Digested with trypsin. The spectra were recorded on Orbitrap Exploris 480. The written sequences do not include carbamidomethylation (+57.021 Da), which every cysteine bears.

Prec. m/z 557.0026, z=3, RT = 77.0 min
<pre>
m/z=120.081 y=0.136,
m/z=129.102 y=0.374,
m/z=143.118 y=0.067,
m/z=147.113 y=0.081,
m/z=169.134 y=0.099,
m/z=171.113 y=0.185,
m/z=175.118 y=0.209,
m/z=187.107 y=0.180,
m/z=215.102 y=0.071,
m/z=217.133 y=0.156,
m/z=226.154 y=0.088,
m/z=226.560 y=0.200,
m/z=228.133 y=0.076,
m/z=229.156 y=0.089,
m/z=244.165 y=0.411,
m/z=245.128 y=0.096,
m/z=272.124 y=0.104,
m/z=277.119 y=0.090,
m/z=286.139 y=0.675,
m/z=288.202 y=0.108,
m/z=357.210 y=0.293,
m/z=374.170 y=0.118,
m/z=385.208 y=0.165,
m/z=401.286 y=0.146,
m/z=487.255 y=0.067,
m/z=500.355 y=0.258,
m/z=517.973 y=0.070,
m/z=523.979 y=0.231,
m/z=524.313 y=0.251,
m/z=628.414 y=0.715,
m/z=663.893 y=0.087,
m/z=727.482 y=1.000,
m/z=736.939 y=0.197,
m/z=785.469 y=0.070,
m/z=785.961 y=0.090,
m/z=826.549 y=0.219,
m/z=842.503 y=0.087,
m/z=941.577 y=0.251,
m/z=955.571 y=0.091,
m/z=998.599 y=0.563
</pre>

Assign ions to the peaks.
120.081 (immonium F), 129.102 (y1-H2O), 147.113 (y1), 169.134 (a2), 226.154 (y2-H2O), 244.165 (y2), 374.170 (PFE internal), 487.255 (PFEI internal), 523.979 (y13 3+), 524.313 (y13 3+ isotope), 727.482 (y6), 736.939 (y12 2+), 785.469 (y13 2+), 842.503 (y7), 955.571 (y8)

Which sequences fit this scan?
* VPFEIKIDELKLPK [99%]
Further peaks fit a co-eluting peptide: LGDVVQVLIR [z=2] - 171.113 (b2), 175.118 (y1), 286.139 (b3), 288.202 (y2), 385.208 (b4), 401.286 (y3), 500.355 (y4), 628.414 (y5), 826.549 (y7), 941.577 (y8), 998.599 (y9)